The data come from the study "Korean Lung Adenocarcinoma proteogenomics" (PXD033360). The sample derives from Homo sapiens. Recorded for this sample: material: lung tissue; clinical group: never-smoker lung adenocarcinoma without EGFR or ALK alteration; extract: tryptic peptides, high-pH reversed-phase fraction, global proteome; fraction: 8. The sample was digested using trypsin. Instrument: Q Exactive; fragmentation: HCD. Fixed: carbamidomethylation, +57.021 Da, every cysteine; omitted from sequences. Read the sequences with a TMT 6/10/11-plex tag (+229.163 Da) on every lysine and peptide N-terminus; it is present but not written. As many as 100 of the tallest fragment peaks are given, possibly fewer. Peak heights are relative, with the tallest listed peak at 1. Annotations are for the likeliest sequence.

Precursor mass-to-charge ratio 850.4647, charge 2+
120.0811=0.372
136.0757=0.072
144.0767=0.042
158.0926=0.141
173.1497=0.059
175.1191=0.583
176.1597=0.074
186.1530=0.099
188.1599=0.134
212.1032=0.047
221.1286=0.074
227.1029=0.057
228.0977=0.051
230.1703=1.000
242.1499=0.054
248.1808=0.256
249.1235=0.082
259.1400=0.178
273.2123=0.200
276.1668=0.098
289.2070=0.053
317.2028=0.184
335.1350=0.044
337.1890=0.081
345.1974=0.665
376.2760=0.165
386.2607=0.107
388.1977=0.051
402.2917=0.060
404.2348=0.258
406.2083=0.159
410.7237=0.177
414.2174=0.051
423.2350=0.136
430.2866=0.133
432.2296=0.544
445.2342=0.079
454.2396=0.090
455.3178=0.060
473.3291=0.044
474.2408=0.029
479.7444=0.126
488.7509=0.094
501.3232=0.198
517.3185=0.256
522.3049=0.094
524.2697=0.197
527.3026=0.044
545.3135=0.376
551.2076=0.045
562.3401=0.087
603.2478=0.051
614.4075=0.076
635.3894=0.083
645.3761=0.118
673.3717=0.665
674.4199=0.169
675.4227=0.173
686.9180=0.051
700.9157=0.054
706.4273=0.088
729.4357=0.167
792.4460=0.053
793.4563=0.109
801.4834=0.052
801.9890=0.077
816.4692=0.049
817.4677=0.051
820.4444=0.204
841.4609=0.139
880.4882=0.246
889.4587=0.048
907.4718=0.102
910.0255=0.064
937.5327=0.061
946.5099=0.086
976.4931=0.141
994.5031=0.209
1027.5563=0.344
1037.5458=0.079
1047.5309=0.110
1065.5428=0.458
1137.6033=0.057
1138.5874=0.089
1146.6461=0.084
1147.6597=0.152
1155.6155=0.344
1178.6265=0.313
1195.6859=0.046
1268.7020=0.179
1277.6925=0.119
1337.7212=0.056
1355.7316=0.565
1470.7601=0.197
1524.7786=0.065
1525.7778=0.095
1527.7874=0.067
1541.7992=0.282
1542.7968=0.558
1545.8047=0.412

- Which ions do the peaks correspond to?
  y1 +R = 175.1191, y2 +T = 276.1668, y3 +F = 423.2350, y4 +V = 522.3049, y5 +L = 635.3894, y6 +A = 706.4273, y7 +S = 793.4563, y8 +S = 880.4882, y9 +F = 1027.5563, y10 +Q = 1155.6155, y11 +I = 1268.7020, y12 +S = 1355.7316, b1 +D = 345.1974, b2 +S = 432.2296, b3 +I = 545.3135, b4 +Q = 673.3717, b5 +F = 820.4444, b6 +S = 907.4718, b7 +S = 994.5031, b8 +A = 1065.5428, b9 +L = 1178.6265, b10 +V = 1277.6925, y1-NH3 = 158.0926, y2-NH3 = 259.1400, y3-NH3 = 406.2083, y10-H2O = 1137.6033, y10-NH3 = 1138.5874, y12-H2O = 1337.7212, b2-H2O = 414.2174, b3-H2O = 527.3026, b6-H2O = 889.4587, b7-H2O = 976.4931, b8-H2O = 1047.5309, a1 = 317.2028, a2 = 404.2348, a3 = 517.3185, a4 = 645.3761, a5 = 792.4460, a8 = 1037.5458, p-H2O++ = 841.4609, int. FT-CO = 221.1286, int. IQ = 242.1499, int. FT = 249.1235, Imm-F = 120.0811, whole tag = 230.1703

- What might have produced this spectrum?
  DSIQFSSALVFTR
Est. probability: 0.99

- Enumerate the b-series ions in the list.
  b1, b2, b3, b4, b5, b6, b7, b8, b9 and b10.

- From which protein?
  Glycosylated lysosomal membrane protein (GLMP, Q8WWB7), residues 114 to 126.

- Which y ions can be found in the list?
  y1, y2, y3, y4, y5, y6, y7, y8, y9, y10, y11 and y12.

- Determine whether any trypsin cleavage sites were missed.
  There are none.